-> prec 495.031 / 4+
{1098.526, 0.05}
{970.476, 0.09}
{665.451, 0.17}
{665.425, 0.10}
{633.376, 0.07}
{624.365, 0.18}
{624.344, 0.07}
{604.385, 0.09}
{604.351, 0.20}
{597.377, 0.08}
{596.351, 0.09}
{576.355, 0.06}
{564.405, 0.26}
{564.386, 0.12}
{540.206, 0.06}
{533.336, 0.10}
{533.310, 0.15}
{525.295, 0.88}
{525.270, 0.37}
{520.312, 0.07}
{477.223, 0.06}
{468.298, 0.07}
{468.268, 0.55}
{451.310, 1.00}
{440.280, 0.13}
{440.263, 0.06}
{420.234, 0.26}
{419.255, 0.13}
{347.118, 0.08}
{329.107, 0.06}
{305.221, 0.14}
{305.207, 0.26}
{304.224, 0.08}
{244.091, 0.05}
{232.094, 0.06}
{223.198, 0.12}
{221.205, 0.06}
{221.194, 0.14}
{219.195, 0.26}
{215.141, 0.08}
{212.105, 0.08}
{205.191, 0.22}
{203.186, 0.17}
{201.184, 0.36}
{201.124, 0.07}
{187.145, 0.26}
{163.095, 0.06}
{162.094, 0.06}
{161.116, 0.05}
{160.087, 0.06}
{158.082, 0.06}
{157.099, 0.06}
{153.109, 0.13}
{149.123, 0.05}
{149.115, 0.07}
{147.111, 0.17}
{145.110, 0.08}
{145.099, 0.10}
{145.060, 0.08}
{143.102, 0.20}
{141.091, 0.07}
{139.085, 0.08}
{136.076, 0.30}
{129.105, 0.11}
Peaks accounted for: 136.076 is immonium Y, 232.094 is int(SGS), 347.118 is int(SGSD), 440.280 is a1, 451.310 is y1, 468.268 is b1, 525.295 is b2, 564.405 is y2, 596.351 is y8-H2O^2, 624.365 is b3, 665.451 is y3, 970.476 is b7, 1098.526 is b8
Putative peptide: (itraq8)-YGVSGSDQTLTIK(itraq8) - very strong, 99%
Calculated monoisotopic mass: 1976.1040 Da
Intensity explained: 39%
Protein: Titin (TTN, A0ABI8A553)
Measured neutral mass: 1976.095 Da

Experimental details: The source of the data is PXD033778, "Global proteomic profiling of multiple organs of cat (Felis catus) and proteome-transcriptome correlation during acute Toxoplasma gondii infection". The sample derives from Felis catus. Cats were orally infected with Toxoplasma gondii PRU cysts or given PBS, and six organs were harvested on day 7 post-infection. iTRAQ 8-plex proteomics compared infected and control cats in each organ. Recorded for this sample: time: 7 days post-infection. Protease: trypsin. The data come from TripleTOF 5600.